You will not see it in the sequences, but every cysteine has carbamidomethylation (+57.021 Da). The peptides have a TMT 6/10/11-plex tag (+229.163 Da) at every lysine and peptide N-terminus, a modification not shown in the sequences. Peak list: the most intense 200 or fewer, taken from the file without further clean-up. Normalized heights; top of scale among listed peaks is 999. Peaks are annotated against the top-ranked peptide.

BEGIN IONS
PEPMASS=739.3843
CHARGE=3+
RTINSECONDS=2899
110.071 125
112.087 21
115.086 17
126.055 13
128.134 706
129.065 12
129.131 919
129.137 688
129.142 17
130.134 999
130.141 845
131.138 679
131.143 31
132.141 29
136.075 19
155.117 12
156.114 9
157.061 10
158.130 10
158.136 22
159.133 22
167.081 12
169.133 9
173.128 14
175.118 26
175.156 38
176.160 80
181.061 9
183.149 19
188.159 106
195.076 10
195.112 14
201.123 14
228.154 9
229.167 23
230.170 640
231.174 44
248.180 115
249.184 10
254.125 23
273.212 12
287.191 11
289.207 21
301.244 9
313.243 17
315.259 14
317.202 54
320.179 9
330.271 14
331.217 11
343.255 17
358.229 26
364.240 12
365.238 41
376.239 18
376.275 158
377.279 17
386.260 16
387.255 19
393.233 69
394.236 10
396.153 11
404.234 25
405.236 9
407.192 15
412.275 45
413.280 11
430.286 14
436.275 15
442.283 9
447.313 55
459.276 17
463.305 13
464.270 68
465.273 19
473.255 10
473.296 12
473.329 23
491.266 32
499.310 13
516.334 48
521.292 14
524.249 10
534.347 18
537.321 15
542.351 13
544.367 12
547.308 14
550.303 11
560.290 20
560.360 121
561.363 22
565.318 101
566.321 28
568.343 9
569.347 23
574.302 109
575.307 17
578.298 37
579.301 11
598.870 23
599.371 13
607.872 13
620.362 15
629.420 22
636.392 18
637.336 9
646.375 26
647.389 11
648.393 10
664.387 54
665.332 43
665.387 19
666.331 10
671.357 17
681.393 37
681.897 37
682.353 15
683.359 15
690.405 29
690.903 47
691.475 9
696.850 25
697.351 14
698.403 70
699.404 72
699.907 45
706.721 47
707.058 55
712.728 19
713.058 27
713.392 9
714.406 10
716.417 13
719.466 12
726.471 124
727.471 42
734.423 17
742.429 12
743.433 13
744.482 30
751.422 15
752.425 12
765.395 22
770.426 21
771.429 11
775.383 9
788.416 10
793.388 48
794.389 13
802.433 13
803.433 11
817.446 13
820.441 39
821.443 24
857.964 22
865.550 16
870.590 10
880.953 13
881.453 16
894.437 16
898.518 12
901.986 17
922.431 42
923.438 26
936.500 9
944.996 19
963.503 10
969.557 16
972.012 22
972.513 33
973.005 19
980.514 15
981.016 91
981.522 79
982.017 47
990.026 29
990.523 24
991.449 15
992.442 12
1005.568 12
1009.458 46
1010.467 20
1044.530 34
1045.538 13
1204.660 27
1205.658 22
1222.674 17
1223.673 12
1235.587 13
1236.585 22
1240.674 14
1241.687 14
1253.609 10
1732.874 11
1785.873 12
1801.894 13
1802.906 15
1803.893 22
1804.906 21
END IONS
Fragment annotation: 376.275 is y1; 447.313 is y2; 317.202 is b1; 404.234 is b2; 491.266 is b3; 578.298 is b4; 665.332 is b5; 793.388 is b6; 922.431 is b7; 1009.458 is b8; 1236.585 is b10; 696.850 is b11²⁺; 430.286 is y2-NH3; 516.334 is y3-H3PO4; 629.420 is y4-H3PO4; 726.471 is y5-H3PO4; 598.870 is y9-H3PO4²⁺; 857.964 is y14-H3PO4²⁺; 473.255 is b3-H2O; 560.290 is b4-H2O; 775.383 is b6-H2O; 991.449 is b8-H2O; 289.207 is a1; 376.239 is a2; 550.303 is a4; 637.336 is a5; 765.395 is a6; 894.437 is a7; 706.721 is precursor-H3PO4³⁺; 112.087 is immonium R-NH3; 230.170 is tag ion; 128.134 is tag reporter; 129.131 is tag reporter; 129.137 is tag reporter; 129.142 is tag reporter; 130.134 is tag reporter; 130.141 is tag reporter; 131.138 is tag reporter; 131.143 is tag reporter; 132.141 is tag reporter iso1; 231.174 is tag ion iso1; 377.279 is y1 iso1; 405.236 is b2 iso1; 579.301 is b4 iso1; 599.371 is y9-H3PO4²⁺ iso1; 666.331 is b5 iso1; 697.351 is b11²⁺ iso1; 707.058 is precursor-H3PO4³⁺ iso1; 727.471 is y5-H3PO4 iso1; 794.389 is b6 iso1; 923.438 is b7 iso1; 1010.467 is b8 iso1
Peptide: SSSSSQESLNRPLS(ph)AK - high
PTMs: phosphorylation on S14 | Theoretical neutral mass: 2215.1251 Da | Mass error: +2.7 ppm | Explained intensity: 66% | Source protein: CLIP-associating protein 1 (CLASP1, Q7Z460) | Protein positions: 555-570 | Observed mass: 2215.131 Da | Residues whose order the peaks leave open: L9-N10, P12-S14

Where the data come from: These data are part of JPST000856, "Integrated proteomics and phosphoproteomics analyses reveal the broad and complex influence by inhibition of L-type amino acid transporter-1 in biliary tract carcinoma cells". The sample was sourced from Homo sapiens. Recorded for this sample: strain: KKU-100; material: biliary tract cancer cells; extract: IMAC phosphopeptide enrichment. Digestion protease: trypsin. The instrument in this experiment was Q Exactive.